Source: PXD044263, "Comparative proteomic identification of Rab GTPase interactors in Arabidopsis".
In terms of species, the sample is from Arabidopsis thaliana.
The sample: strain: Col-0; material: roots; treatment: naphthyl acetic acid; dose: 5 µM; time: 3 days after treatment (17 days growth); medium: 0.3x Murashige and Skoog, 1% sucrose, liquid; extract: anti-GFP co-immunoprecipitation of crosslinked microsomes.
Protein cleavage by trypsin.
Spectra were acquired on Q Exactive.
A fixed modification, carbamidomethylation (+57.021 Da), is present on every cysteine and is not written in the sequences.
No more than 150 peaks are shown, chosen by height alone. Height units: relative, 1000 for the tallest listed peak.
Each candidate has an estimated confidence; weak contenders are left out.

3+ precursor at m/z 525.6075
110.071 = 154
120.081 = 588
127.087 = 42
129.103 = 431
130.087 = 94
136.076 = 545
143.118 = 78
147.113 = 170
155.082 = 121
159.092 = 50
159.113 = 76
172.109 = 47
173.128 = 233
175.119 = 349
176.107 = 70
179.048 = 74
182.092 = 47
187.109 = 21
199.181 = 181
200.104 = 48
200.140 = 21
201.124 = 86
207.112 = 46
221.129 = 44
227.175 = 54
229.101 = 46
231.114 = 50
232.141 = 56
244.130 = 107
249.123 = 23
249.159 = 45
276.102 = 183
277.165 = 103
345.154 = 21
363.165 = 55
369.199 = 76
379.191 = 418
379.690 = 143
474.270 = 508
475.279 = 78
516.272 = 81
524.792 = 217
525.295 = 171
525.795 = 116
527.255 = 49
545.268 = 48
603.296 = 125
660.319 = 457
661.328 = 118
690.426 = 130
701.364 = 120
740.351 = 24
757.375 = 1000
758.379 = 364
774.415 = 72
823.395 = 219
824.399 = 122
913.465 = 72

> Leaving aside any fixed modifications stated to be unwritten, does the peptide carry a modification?
Negative.

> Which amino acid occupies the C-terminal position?
Arginine, symbol R.

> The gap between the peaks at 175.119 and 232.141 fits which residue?
Subtraction gives 57.022, which matches the residue mass of glycine (G) (57.021).

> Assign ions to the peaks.
175.119 y1; 232.141 y2; 369.199 y3; 516.272 y4; 603.296 y5; 660.319 y6; 757.375 y7; 379.191 y7 2+; 913.465 y9; 200.104 b2; 363.165 b3; 740.351 y7-NH3; 182.092 b2-H2O; 345.154 b3-H2O; 545.268 b5-H2O; 701.364 b7-H2O; 172.109 a2; 127.087 internal-PG-CO; 155.082 internal-PG; 159.113 internal-SV-CO; 173.128 internal-LS-CO; 187.109 internal-SV; 201.124 internal-LS; 244.130 internal-SVG; 110.071 imm H; 120.081 imm F; 136.076 imm Y; 379.690 y7 2+ M+1; 661.328 y6 M+1; 758.379 y7 M+1

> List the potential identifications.
QAYLSVGVPGSFHGR
Match probability: 99%
Could also be: none close

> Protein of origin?
Probable S-adenosylmethionine-dependent methyltransferase At5g37990 (At5g37990, Q9FKC8), residues 126 to 140; it is shared, with other genes numbering 4.